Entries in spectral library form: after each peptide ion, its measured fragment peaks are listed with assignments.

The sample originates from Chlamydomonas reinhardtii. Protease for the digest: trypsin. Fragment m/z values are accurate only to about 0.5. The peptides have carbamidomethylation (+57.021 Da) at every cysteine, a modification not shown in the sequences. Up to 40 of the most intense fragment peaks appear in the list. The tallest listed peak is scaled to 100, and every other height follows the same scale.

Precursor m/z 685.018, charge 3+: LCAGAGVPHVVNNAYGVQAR
274.04 8 b2
355.12 16
395.23 15
530.33 9 y5 or b6
611.56 10
646.79 12
647.41 13
653.22 23
654.14 34
655.08 13
666.45 13
667.35 9
672.51 9
673.47 10
675.64 11
676.47 8
693.39 9 y6
713.10 29 y13^2+
718.09 8
753.65 10
761.47 9
762.57 12 y14^2+ or b15^2+
764.41 8 y7
789.75 7
791.10 34 y15^2+ or b16^2+
804.10 10
821.55 12
826.61 8 y16^2+
832.64 9
839.27 29
840.14 51 b17^2+
841.15 17
855.18 47 y17^2+
890.70 100 y18^2+
891.48 28
938.54 39
939.56 23
995.60 10
996.59 14
997.61 23
Conf.: very high

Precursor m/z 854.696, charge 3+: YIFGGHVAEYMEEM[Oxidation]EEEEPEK
373.19 11 y3
502.23 5 y4
593.26 5
631.24 4 y5
701.39 7
730.05 5
731.03 6
756.21 8
757.03 6
760.26 6 y6
763.92 5 b13^2+
799.01 5
818.53 13
819.29 8
827.52 37 b8-H2O
828.39 14 b8-H2O isotope
833.63 9
836.46 100
837.34 57
838.45 5
845.15 24
845.89 17
889.29 5 y7
965.74 7
966.39 14 b16^2+
966.99 39
968.11 8
974.53 6 b9
1030.81 11 b17^2+
1031.62 9
1070.63 6
1078.70 4
1079.60 5
1080.57 9
1095.67 37 b18^2+
1096.48 13
1143.69 14 y19^2+
1144.52 5
1208.66 11 b20^2+
1268.56 5 b11
Conf.: high
Close rivals: YIFGGHVAEYM[Oxidation]EEMEEEEPEK - very low

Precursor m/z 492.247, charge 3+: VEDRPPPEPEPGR
229.14 19 b2
278.26 83 y5^2+
329.25 34 y3
412.83 19
440.01 14 y8^2+
446.95 25
447.82 17
449.43 29
456.14 35
456.89 23
460.72 100 b8^2+
461.34 55
467.90 14
471.40 34
477.52 19
478.46 19
480.13 31
480.83 44
482.62 67
483.36 47
486.04 27
539.06 18
540.07 15
555.33 93 y5
556.34 32 y5 isotope
564.40 13
566.53 17 y10^2+
574.11 27 b10^2+
590.81 81
602.69 22
615.03 27 y11-H2O^2+
621.49 25
623.80 58 y11^2+
624.41 70
645.55 50
650.30 13
670.00 15
688.55 28 y12^2+
920.50 35 b8
921.55 15 b8 isotope
Conf.: very high